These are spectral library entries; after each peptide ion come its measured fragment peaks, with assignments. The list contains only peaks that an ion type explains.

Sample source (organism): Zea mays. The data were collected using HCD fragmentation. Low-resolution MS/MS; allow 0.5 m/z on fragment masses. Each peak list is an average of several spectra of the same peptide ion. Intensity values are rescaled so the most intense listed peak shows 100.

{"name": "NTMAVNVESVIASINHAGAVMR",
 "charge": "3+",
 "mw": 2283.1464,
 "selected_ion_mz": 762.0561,
 "mass_to_charge": [198.11, 199.22, 203.11, 216.14, 563.93, 620.57, 684.61, 741.46, 884.80, 933.96, 968.60, 969.74, 1055.64, 1056.71, 1126.73, 1127.64, 1239.65, 1240.65, 1554.91],
 "y": [22, 48, 15, 41, 19, 22, 11, 37, 67, 20, 27, 38, 71, 30, 100, 40, 69, 44, 24],
 "ion": ["b2-18", "b2-17", "y3^2+", "b2", "y11^2+", "y12^2+", "y20-18^3+", "y7", "y17^2+", "y18^2+", "y9", "y19^2+", "y10", "y10 M+1", "y11", "y11 M+1", "y12", "y12 M+1", "y15"]}
Probability correct: 99%

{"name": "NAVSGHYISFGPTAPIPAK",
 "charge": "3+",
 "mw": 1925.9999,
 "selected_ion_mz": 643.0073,
 "mass_to_charge": [136.05, 147.20, 158.10, 186.12, 218.22, 267.18, 268.25, 285.19, 297.18, 315.28, 397.92, 525.46, 526.42, 558.39, 566.37, 596.47, 597.57, 657.50, 697.54, 698.57, 701.41, 712.40, 729.45, 730.44, 776.51, 794.58, 795.60, 814.56, 842.49, 851.62, 852.59, 871.76, 911.57, 929.53, 930.62, 998.62, 1058.59, 1085.64, 1086.61, 1133.66, 1198.78, 1199.76, 1361.84],
 "y": [18, 19, 34, 23, 12, 8, 8, 21, 7, 100, 24, 45, 13, 18, 11, 24, 9, 10, 21, 8, 9, 7, 16, 9, 6, 33, 14, 8, 15, 29, 13, 11, 19, 12, 6, 10, 8, 20, 10, 16, 10, 7, 6],
 "ion": ["immonium Y", "y1", "a2", "b2", "y2", "b3-18", "b3-17", "b3", "y3-18", "y3", "y8^2+", "y5", "y5 M+1", "b11-18^2+", "b6", "y6", "y6 M+1", "b13-18^2+", "y7", "y7 M+1", "a7", "b7-17", "b7", "b7 M+1", "y8-18", "y8", "y8 M+1", "a8", "b8", "y9", "y9 M+1", "y17^2+", "b9-18", "b9", "b9 M+1", "y10", "b10-18", "y11", "y11 M+1", "b11", "y12", "y12 M+1", "y13"]}
Probability correct: 99%

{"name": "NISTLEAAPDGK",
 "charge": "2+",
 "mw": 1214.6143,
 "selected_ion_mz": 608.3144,
 "mass_to_charge": [147.16, 187.20, 200.18, 204.20, 211.17, 228.19, 297.30, 319.23, 398.27, 416.27, 451.29, 469.40, 487.35, 501.46, 558.38, 559.40, 599.13, 669.46, 687.43, 800.48, 901.56, 970.62, 988.57, 989.58],
 "y": [26, 4, 100, 14, 4, 26, 5, 4, 15, 59, 12, 4, 14, 4, 18, 4, 42, 5, 18, 15, 16, 5, 66, 31],
 "ion": ["y1", "y2-17", "a2", "y2", "b2-17", "b2", "b3-18", "y3", "b4-18 or y4-18", "y4 or b4", "y9^2+", "y5-18", "y5", "a5", "y6", "y6 M+1", "precursor-18^2+", "y7-18", "y7", "y8 or b8", "y9", "y10-18", "y10", "y10 M+1"]}
Probability correct: 99%

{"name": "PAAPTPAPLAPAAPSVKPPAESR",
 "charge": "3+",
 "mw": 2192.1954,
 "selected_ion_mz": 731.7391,
 "mass_to_charge": [141.21, 169.10, 175.16, 240.19, 262.16, 328.92, 337.26, 352.31, 420.26, 438.29, 530.16, 534.52, 559.41, 570.04, 586.28, 606.39, 612.31, 639.43, 654.09, 656.43, 657.44, 675.75, 689.59, 746.29, 784.53, 785.63, 794.70, 816.55, 830.28, 878.78, 887.60, 888.56, 929.24, 970.65, 977.79, 1048.70, 1049.69, 1050.58, 1067.65, 1068.64, 1121.62, 1126.70, 1138.69, 1209.74, 1306.79, 1307.79, 1377.81, 1588.01, 1589.03],
 "y": [33, 76, 9, 56, 18, 11, 11, 8, 11, 13, 28, 32, 10, 9, 16, 15, 8, 6, 64, 100, 28, 7, 36, 8, 29, 15, 76, 8, 12, 56, 25, 9, 12, 11, 31, 7, 9, 9, 70, 28, 8, 9, 10, 7, 70, 36, 11, 10, 7],
 "ion": ["a2", "b2", "y1", "b3", "y2", "y6^2+", "b4", "b8^2+", "b5-18", "b5", "y16^3+", "y10^2+", "y5", "y11^2+", "y18^3+", "b7", "b14^2+", "y6-17", "y13^2+", "y6", "y6 M+1", "y21^3+", "y14^2+", "y15^2+", "y7", "y7 M+1", "y16^2+", "b9", "y17^2+", "y18^2+", "b10", "b10 M+1", "y19^2+", "y9", "y20^2+", "y22^2+", "y10-18", "y10-17", "y10", "y10 M+1", "y11-17", "b13", "y11", "y12", "y13", "y13 M+1", "y14", "y16", "y16 M+1"]}
Probability correct: 99%

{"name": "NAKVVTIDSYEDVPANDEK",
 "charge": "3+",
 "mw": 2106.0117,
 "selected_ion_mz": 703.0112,
 "mass_to_charge": [136.04, 147.13, 169.21, 186.23, 258.23, 276.29, 391.24, 413.39, 505.30, 512.41, 576.43, 613.50, 655.46, 656.43, 673.43, 674.42, 708.54, 726.48, 772.54, 773.46, 841.59, 842.55, 887.57, 888.46, 910.57, 928.67, 1016.52, 1017.60, 1335.78],
 "y": [40, 10, 6, 6, 9, 5, 6, 12, 7, 13, 9, 11, 9, 13, 100, 23, 6, 8, 13, 8, 9, 5, 19, 8, 15, 11, 12, 5, 8],
 "ion": ["immonium Y", "y1", "b2-17", "b2", "y2-18", "y2", "y3", "b4", "y4", "b5", "y5", "b6", "y6-18", "y6-17", "y6", "y6 M+1", "b7-18", "b7", "y7", "y7 M+1", "b8", "b8 M+1", "y8", "y8 M+1", "b9-18", "b9", "y9", "y9 M+1", "b12"]}
Probability correct: 99%